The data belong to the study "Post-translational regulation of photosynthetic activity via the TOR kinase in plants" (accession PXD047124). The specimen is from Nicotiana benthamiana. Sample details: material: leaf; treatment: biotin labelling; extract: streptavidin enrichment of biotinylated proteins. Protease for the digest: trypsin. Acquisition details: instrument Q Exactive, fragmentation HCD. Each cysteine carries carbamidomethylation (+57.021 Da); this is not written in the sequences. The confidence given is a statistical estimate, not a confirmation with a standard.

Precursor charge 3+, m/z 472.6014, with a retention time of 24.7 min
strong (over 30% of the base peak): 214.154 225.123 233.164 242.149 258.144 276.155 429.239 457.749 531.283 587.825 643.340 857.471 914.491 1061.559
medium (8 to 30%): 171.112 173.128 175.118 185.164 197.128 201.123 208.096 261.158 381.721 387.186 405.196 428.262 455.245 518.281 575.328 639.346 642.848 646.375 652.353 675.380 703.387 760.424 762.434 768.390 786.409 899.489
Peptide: LQIFGPNKLEEK
Confidence in the match: 0.50
Lower-ranked matches: IQIFGPNKLEEK (prob. 0.50)
Annotated peaks (best match): a2 = 214.15, b2-17 = 225.12, int. IF-28 = 233.16, b2 = 242.15, y2-18 = 258.14, int. IF = 261.16, y2 = 276.16, y3-18 = 387.19, y3 = 405.20, y7^2 = 429.24, y8^2 = 457.75, y4 = 518.28, y9^2 = 531.28, y10^2 = 587.83, b6-17 = 639.35, y11-18^2 = 642.85, y11-17^2 = 643.34, y5 = 646.38, y6 = 760.42, y7 = 857.47, y8 = 914.49, y9 = 1061.56